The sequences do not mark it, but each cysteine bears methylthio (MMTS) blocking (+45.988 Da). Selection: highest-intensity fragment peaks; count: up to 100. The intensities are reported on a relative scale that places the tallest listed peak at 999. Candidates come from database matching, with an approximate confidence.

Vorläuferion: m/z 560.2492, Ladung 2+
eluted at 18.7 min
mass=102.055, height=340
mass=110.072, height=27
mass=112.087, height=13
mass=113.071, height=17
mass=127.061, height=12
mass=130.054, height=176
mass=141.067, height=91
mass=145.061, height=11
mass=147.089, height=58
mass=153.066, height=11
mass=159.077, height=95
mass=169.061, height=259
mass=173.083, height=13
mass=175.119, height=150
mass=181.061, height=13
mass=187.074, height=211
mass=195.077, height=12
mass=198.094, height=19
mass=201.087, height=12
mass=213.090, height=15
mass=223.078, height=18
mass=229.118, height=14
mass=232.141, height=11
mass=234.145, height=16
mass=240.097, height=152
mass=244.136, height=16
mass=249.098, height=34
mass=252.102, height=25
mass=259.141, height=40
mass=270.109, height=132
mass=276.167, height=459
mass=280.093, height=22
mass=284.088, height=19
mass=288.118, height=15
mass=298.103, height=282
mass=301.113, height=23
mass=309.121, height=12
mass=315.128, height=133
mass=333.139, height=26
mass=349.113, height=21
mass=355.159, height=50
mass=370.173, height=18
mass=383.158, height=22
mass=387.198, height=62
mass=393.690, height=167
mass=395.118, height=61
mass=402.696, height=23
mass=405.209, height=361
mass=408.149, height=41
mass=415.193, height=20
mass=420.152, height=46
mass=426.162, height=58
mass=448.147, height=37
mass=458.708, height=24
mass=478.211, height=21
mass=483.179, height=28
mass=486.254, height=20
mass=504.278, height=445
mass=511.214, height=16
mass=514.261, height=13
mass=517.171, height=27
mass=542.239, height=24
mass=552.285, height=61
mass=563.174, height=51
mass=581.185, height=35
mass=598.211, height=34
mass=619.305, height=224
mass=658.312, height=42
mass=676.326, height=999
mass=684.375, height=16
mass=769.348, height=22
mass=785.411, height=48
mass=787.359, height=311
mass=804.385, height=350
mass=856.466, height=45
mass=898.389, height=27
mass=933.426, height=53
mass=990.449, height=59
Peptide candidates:
1. EGEQGDVETR	99%
Theoretical neutral mass: 1118.4840 Da
Error: -0.1 ppm
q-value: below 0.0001
Residues whose order the peaks leave open: none
Fragment annotation: 676.33 (y6); 276.17 (y2); 504.28 (y4); 405.21 (y3); 804.39 (y7); 102.06 (a1); 787.36 (y7-NH3); 298.10 (b3-H2O); 169.06 (b2-H2O); 619.31 (y5); 187.07 (b2); 393.69 (y7-H2O^2); 175.12 (y1); 315.13 (int(GEQ)); 159.08 (a2); 387.20 (y3-H2O); 990.45 (y9); 426.16 (b4-H2O); 933.43 (y8); 658.31 (y6-H2O); 259.14 (y2-NH3); 598.21 (b6-H2O); 483.18 (b5-H2O); 458.71 (y8-NH3^2); 402.70 (y7^2); 301.11 (int(QGD)); 288.12 (a3); 229.12 (int(VE)); 112.09 (imm(R-NH3))

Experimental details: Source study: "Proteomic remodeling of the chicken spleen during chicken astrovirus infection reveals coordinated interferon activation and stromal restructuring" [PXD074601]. The material is from Gallus gallus. The sample: strain: specific-pathogen-free White Leghorn; material: spleen; time: 4 days post-infection. Protein cleavage by trypsin. Data were collected on Q Exactive.